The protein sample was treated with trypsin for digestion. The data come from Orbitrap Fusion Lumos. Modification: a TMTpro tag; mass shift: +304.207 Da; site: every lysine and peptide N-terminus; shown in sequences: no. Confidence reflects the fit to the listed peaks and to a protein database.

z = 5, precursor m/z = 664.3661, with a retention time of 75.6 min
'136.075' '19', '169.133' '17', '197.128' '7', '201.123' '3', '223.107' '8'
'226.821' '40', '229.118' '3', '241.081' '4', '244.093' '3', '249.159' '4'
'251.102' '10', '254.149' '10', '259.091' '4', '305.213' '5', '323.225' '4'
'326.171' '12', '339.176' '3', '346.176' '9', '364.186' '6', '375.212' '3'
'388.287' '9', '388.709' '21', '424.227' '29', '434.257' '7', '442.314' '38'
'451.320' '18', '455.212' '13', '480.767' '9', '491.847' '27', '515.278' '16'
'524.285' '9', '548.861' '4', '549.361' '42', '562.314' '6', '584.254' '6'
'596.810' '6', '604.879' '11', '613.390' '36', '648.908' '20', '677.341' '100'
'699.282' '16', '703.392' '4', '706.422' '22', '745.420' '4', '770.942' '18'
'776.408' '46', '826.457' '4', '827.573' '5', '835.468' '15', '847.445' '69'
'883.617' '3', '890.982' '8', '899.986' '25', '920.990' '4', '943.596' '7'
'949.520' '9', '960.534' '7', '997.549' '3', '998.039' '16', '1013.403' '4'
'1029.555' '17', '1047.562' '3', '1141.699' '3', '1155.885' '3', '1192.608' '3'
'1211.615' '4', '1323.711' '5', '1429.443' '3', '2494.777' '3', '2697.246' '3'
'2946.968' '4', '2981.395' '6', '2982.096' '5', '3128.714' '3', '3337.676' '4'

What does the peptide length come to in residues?
22 amino acid residues.

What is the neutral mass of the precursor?
3316.794 Da [(m/z − 1.00728) × 5].

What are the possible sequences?
EGADVAISYLPVEEEDAQDVKK (firm)

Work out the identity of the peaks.
136.08 imm(Y) | 169.13 internal PV-CO | 197.13 internal PV | 201.12 internal IS | 223.11 internal SY-CO | 229.12 internal VE | 241.08 internal EE-H2O | 244.09 internal QD | 251.10 internal SY | 259.09 internal EE | 305.21 cleaved tag | 326.17 internal PVE | 346.18 internal ISY-H2O | 364.19 internal ISY | 434.26 b1 | 442.31 y2++ | 451.32 y1 | 455.21 internal PVEE | 491.85 y3++ | 549.36 y4++ | 562.31 b3 | 584.25 internal PVEEE | 604.88 y5-NH3++ | 613.39 y5++ | 648.91 y6++ | 677.34 b4 | 699.28 internal PVEEED | 703.39 y13+++ | 706.42 y7++ | 770.94 y8++ | 776.41 b5 | 826.46 y9-H2O++ | 835.47 y9++ | 847.45 b6 | 883.62 y2 | 890.98 y10-H2O++ | 899.99 y10++ | 949.52 y11++ | 960.53 b7 | 998.04 y12++ | 1029.56 b8-H2O | 1047.56 b8 | 1192.61 b9-H2O | 1323.71 b10

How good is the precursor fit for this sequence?
Theoretical m/z = 664.3645, thus error = +2.4 ppm.

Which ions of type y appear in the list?
y1, y2, y3, y4, y5, y6, y7, y8, y9, y10, y11, y12 and y13.